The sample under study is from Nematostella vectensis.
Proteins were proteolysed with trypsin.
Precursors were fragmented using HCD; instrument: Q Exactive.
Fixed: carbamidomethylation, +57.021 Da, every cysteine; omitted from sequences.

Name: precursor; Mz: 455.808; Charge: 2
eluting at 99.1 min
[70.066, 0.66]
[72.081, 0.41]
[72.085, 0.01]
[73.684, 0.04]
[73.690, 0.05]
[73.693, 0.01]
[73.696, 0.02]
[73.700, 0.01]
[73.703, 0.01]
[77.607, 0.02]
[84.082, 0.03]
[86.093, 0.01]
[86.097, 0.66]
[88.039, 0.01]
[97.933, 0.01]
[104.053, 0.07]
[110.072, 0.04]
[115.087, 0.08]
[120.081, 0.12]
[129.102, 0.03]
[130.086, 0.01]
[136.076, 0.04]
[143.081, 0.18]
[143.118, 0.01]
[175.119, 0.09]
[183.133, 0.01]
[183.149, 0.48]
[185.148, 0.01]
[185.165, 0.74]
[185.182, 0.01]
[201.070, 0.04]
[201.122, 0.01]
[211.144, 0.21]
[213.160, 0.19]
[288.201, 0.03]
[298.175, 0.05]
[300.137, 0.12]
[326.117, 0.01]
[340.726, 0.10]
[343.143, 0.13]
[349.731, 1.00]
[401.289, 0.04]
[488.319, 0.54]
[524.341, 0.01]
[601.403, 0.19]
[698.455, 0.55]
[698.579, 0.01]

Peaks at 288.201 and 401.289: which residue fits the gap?
The peaks are 113.088 apart, matching leucine or isoleucine (L/I) with residue mass 113.084.

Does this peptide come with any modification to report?
Modifications to report: none.

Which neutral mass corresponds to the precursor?
Neutral mass = 2 × (m/z − 1.00728) = 909.601 Da.

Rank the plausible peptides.
1. VLPLSLLR - 0.99

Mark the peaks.
| m/z | ion |
|---|---|
| 70.066 | Imm-P |
| 72.081 | Imm-V |
| 86.097 | Imm-L/I |
| 175.119 | y1 |
| 183.149 | int(LP-CO) |
| 185.165 | a2 |
| 201.122 | int(LS) |
| 211.144 | int(LP) |
| 213.160 | b2 |
| 288.201 | y2 |
| 298.175 | int(PLS) |
| 340.726 | y6-H2O++ |
| 349.731 | y6++ |
| 401.289 | y3 |
| 488.319 | y4 |
| 524.341 | int(PLSLL) |
| 601.403 | y5 |
| 698.455 | y6 |